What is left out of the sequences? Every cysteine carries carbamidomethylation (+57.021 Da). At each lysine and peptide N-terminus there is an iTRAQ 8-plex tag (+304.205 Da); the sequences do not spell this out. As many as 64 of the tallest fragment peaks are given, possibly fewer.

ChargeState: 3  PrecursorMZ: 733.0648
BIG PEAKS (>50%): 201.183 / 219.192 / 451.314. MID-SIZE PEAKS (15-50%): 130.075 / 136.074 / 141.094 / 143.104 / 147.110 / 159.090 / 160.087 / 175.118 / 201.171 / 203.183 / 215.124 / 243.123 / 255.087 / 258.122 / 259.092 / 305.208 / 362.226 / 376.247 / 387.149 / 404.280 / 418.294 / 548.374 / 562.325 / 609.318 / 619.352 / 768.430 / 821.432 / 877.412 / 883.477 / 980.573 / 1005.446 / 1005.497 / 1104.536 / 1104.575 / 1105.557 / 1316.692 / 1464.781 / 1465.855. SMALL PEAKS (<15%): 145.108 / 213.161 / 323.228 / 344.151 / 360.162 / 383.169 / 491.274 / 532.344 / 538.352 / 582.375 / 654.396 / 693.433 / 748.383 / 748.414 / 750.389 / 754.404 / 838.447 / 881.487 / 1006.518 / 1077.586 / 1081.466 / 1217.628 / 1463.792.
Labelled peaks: 451.314 = y1; 768.430 = y4; 980.573 = y6; 491.274 = b2; 748.383 = b4; 877.412 = b5; 1005.497 = b6; 1104.536 = b7; 1217.628 = b8; 1316.692 = b9; 387.149 = internal-EQE
First choice: GEQEEQVLVLDAMK (near certain)
Modified residues: only the fixed ones
Molecular formula: C81[13C]14H161N23[15N]2O31S
Monoisotopic mass: 2196.1921 Da
Error: -8.9 ppm
Matched intensity: 26%
Backbone bonds with an ion: 9 of 13
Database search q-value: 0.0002
Measured neutral mass: 2196.173 Da

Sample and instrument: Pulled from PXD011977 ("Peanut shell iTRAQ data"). Origin (species): Arachis hypogaea. Sample conditions: run type: fraction series; material: shell; extract: high-pH reversed-phase peptide fraction; itraq channels: mixed treatment conditions. Digest: trypsin. Spectra were acquired on TripleTOF 5600.